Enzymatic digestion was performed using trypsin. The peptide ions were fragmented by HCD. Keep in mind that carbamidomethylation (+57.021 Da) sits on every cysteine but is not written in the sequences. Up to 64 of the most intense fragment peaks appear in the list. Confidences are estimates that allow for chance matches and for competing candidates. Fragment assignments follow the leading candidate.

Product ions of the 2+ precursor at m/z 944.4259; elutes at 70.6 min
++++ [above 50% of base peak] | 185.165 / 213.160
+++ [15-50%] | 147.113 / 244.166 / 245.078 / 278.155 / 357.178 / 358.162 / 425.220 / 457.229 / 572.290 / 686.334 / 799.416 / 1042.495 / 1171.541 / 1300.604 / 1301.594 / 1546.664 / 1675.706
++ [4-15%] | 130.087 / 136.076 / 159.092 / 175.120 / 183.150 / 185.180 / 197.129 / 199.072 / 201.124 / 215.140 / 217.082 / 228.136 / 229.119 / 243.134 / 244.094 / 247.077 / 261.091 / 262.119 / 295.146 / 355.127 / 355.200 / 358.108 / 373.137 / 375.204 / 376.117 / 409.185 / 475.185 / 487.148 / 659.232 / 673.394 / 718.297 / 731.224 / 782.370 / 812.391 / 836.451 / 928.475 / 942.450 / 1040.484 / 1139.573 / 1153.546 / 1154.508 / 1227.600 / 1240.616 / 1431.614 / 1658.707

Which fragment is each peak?
147.113: y1; 278.155: y2; 425.220: y3; 572.290: y4; 686.334: y5; 799.416: y6; 928.475: y7; 1042.495: y8; 1171.541: y9; 1300.604: y10; 1431.614: y11; 1546.664: y12; 1675.706: y13; 213.160: b2; 457.229: b4; 130.087: y1-NH3; 1153.546: y9-H2O; 1154.508: y9-NH3; 185.165: a2; 215.140: IE-CO internal; 217.082: ED-CO internal; 228.136: LN internal; 243.134: IE internal; 244.094: EN internal; 245.078: ED internal; 247.077: DM internal; 261.091: ME internal; 262.119: NF internal; 295.146: FF internal; 355.127: EEN-H2O internal; 357.178: NEL internal; 358.108: EDM-H2O internal; 358.162: IED internal; 373.137: EEN internal; 375.204: LNF internal; 376.117: EDM internal; 409.185: NFF internal

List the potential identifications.
VIEDMEENELNFFMK
Probability correct: 90%

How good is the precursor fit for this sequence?
The calculated value is m/z 944.4288, and the resulting error is -3.1 ppm.